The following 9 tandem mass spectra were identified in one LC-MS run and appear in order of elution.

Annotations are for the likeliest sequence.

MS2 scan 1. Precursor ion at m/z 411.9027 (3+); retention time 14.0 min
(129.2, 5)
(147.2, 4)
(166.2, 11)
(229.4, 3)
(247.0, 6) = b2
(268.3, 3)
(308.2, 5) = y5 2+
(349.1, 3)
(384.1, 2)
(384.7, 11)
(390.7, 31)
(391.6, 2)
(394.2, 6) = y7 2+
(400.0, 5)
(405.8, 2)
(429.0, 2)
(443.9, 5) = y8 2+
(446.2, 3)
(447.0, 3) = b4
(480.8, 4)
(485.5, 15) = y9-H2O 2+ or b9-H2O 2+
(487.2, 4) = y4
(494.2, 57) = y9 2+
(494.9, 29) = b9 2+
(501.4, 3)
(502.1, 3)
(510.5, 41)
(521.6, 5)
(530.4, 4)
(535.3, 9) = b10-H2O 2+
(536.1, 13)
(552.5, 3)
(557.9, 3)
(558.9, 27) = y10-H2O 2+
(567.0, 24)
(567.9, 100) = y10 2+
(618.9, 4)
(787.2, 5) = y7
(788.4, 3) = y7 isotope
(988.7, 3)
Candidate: VM(+15.99)TVGDKQLVK
Match probability: 99%
Mods: oxidation on M2; Mass error: +5.2 ppm; Neutral mass: 1232.686 Da

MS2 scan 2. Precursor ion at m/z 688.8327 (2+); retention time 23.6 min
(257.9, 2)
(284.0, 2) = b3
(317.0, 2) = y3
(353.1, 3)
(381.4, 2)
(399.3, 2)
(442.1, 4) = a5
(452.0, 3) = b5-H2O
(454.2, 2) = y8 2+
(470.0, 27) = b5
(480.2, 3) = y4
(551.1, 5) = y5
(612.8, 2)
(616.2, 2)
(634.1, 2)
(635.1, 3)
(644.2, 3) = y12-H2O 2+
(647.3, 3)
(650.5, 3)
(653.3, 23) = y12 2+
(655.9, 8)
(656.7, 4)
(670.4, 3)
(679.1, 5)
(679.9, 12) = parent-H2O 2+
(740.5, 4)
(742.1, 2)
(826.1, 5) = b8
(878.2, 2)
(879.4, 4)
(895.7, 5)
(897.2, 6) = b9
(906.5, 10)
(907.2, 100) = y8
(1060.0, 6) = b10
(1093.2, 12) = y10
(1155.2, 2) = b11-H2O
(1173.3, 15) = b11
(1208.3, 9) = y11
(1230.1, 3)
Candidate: APDGEPC(+57.02)VAYIGK
Match probability: 99%
Mods: carbamidomethylation on C7; Mass error: +4.8 ppm; Neutral mass: 1375.651 Da

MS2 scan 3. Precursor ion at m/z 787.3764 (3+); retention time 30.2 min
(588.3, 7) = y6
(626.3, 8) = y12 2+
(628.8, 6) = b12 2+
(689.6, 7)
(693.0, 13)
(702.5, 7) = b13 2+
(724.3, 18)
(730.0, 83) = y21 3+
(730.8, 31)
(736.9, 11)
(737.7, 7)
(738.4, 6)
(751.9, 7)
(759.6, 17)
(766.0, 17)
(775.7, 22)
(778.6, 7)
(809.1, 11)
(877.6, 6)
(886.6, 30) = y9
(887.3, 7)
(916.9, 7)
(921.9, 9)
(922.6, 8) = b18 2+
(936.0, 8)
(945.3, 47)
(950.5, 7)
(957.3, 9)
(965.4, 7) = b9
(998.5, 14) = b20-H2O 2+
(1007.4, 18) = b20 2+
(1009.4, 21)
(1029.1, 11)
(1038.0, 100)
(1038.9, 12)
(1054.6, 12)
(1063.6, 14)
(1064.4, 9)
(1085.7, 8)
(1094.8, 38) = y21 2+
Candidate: ATVDGDKDYGSM(+15.99)M(+15.99)AGQIAGLISK
Match probability: 99%
Mods: oxidation on M12 and oxidation on M13; Mass error: +1.6 ppm; Neutral mass: 2359.107 Da

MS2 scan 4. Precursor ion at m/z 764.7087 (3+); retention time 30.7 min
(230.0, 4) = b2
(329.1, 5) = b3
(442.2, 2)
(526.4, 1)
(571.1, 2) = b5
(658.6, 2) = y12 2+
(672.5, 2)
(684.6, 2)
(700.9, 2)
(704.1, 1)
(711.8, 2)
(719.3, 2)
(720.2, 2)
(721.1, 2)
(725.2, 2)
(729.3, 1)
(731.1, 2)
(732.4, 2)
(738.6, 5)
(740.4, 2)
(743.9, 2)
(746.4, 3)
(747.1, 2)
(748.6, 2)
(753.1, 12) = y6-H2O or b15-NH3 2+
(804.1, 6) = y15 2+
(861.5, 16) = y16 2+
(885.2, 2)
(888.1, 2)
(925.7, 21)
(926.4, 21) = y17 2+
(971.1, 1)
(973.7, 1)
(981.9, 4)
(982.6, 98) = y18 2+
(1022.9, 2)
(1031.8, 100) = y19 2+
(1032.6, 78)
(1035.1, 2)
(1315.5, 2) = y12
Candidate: TQVLEDGAYASEGSLYFKGEK
Match probability: 90%
Mods: none; Mass error: +3.7 ppm; Neutral mass: 2291.104 Da

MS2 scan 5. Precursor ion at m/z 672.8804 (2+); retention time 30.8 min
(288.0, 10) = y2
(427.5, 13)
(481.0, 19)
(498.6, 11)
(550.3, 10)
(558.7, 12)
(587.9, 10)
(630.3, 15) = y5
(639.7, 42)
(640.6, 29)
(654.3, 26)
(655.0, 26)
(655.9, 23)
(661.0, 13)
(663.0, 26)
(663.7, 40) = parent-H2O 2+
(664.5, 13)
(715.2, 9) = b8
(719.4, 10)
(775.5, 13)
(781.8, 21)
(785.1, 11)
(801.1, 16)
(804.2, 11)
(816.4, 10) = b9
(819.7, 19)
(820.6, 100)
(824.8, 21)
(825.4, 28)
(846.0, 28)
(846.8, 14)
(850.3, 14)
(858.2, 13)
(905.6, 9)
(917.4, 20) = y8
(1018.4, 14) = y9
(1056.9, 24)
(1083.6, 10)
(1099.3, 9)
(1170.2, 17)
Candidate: GGIVTASETQLLR
Match probability: 99%
Mods: none; Mass error: +4.0 ppm; Neutral mass: 1343.746 Da

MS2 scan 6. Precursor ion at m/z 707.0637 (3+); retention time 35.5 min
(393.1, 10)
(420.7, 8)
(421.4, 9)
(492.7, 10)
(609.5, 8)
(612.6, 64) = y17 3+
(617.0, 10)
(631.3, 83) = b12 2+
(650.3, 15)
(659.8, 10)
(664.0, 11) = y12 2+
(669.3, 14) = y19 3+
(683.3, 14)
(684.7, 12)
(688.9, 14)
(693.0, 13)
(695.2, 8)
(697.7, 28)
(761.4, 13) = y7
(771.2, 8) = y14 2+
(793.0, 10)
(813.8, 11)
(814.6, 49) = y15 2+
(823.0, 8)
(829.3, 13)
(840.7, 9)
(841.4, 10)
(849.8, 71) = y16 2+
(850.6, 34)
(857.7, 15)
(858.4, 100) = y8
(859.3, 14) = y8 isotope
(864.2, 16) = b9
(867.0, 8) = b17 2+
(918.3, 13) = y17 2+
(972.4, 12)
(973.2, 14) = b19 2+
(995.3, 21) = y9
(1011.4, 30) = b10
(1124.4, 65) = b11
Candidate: LGLHASTLAFIHPSTGELVR
Match probability: 99%
Mods: none; Mass error: +5.0 ppm; Neutral mass: 2118.169 Da

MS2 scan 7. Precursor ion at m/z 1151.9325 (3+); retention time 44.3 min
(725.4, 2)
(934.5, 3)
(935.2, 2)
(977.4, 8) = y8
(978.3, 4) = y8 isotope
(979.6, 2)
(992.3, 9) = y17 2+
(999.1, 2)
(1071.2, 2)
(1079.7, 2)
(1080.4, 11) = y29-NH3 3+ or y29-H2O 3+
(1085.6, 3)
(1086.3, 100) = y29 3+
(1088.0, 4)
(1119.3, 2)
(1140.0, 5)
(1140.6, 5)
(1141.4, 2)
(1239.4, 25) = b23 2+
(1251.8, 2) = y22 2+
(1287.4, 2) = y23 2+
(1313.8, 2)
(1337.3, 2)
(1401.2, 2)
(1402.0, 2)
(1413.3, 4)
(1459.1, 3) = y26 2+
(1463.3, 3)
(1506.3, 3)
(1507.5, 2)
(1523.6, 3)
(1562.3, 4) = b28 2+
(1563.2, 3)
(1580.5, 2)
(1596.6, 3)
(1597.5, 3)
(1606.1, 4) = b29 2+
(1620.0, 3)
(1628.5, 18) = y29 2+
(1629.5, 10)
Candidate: VVPLEDEVAAVYADRTFESGGRDPHIWLSPK
Match probability: 90%
Mods: none; Mass error: +11.3 ppm; Neutral mass: 3452.776 Da

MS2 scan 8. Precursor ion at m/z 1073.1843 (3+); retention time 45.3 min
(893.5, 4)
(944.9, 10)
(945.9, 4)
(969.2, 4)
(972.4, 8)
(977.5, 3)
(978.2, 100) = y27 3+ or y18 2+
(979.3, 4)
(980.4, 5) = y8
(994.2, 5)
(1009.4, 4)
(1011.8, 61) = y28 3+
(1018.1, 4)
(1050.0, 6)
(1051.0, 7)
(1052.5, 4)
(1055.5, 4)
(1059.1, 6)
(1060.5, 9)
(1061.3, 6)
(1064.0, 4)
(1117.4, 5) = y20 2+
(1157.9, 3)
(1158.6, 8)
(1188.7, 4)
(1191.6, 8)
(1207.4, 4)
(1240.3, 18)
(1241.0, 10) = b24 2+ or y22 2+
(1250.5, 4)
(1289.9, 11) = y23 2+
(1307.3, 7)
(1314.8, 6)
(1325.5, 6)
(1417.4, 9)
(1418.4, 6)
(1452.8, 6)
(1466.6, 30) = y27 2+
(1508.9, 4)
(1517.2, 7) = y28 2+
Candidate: AITPGQAVVFYDGMEC(+57.02)LGGGTIDKAYQAER
Match probability: 90%
Mods: carbamidomethylation on C16; Mass error: +2.8 ppm; Neutral mass: 3216.531 Da

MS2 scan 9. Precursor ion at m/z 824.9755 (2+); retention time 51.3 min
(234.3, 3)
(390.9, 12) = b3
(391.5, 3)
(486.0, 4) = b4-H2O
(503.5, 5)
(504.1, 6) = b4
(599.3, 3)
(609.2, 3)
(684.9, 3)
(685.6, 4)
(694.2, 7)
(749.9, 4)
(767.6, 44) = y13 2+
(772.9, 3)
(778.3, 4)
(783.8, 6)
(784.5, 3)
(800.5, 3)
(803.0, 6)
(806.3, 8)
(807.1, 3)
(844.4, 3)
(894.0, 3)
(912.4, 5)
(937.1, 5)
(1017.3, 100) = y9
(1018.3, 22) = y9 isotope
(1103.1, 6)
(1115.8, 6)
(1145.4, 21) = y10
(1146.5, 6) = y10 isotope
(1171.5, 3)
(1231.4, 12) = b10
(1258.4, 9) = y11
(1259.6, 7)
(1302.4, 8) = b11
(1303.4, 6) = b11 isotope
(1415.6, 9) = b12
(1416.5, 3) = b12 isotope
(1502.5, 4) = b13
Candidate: DFQLKPFLLEAISK
Match probability: 99%
Mods: none; Mass error: +7.8 ppm; Neutral mass: 1647.936 Da

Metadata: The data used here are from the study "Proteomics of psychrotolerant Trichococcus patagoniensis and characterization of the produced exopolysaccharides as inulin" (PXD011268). Sample origin: Trichococcus patagoniensis. The sample: strain: DSM 18806T; material: cells; treatment: growth at 0 °C; extract: French press lysate, in-gel tryptic digest; fraction: gel slice c. Digested with trypsin. Spectra were acquired by CID fragmentation; the instrument was LTQ Orbitrap. Low-resolution MS/MS; allow 0.5 m/z on fragment masses.